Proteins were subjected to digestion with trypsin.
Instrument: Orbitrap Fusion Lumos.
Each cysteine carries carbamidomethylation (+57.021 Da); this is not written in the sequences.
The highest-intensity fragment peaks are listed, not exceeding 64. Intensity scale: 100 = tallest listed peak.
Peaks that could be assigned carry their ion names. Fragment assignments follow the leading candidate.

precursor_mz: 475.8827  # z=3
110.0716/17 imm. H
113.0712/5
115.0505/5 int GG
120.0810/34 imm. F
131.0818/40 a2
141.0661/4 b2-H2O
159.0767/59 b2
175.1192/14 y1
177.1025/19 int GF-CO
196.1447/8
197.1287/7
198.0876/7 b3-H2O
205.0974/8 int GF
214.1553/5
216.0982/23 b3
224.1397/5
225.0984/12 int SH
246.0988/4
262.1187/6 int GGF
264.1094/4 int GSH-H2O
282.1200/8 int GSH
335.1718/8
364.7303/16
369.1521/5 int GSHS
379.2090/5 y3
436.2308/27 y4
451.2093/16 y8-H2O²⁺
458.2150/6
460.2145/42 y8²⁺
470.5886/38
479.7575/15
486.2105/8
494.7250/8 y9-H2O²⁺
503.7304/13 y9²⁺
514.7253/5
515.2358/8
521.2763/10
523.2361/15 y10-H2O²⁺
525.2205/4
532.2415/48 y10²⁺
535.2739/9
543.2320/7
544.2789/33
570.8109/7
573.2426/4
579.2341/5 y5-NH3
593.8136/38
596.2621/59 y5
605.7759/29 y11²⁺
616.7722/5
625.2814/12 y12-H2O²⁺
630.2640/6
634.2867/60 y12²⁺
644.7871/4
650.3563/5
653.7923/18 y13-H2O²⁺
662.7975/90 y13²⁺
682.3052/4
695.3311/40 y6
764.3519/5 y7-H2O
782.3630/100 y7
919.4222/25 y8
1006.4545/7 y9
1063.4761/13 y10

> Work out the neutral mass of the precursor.
1424.626 Da = 3 × (m/z − 1.00728).

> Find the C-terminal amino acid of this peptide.
Residue: arginine (R).

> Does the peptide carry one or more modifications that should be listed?
No, none to report.

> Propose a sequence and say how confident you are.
{"TGGFGSHSVCGGFR": "99%"}

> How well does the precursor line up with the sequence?
The calculated m/z equals 475.8825; accordingly, the error equals +0.5 ppm.

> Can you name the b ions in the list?
b2 and b3.

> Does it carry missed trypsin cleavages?
Missed cleavages: none.